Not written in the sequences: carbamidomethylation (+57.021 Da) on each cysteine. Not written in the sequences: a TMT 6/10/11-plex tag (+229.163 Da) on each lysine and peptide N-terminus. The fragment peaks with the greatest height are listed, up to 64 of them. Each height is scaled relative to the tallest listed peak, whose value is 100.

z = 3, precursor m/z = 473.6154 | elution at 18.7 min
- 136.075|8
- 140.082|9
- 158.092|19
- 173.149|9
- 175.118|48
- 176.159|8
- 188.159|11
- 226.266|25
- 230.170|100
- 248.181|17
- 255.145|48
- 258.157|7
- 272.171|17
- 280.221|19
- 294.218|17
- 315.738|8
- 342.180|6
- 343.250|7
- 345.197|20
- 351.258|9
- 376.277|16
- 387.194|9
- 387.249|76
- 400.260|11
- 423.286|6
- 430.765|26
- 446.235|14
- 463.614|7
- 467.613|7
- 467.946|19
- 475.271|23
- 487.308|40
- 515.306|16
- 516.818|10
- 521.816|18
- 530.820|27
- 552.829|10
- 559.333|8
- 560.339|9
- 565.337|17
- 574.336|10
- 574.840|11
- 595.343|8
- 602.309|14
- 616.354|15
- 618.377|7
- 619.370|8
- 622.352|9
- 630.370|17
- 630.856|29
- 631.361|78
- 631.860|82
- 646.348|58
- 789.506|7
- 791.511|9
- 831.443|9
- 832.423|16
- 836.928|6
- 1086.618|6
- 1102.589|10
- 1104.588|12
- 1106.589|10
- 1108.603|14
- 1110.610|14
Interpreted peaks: 175.118 is y1 +R; 272.171 is y2 +P; 446.235 is y4 +SS; 646.348 is y6 +SL; 832.423 is y8 +AD; 294.218 is b1²⁺ +K; 387.249 is b3²⁺ +AD; 430.765 is b4²⁺ +S; 487.308 is b5²⁺ +L; 530.820 is b6²⁺ +S; 574.336 is b7²⁺ +S; 158.092 is y1-NH3; 255.145 is y2-NH3; 342.180 is y3-NH3; 521.816 is b6-H2O²⁺; 565.337 is b7-H2O²⁺; 467.613 is precursor-H2O³⁺; 467.946 is precursor-NH3³⁺; 230.170 is cleaved tag; 574.840 is b7²⁺+i
Putative IDs: {"KADSLSSPR": "firm"}
Formula: C55[13C]8H109N15[15N]2O19
Matched intensity: 48%
Source protein: Bridge-like lipid transfer protein family member 3A (BLTP3A, Q6BDS2)
Residues: 429-437
Order not fixed by the main ion series: A2-D3

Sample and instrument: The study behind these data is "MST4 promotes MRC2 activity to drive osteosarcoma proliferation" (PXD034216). Derived from Homo sapiens. Sample details: strain: SaOS-2; material: osteosarcoma cells; tmt mix: MST4 overexpression and empty vector control, three replicates each. The sample was digested using trypsin. The measurements used Orbitrap Fusion as the mass spectrometer and HCD for fragmentation.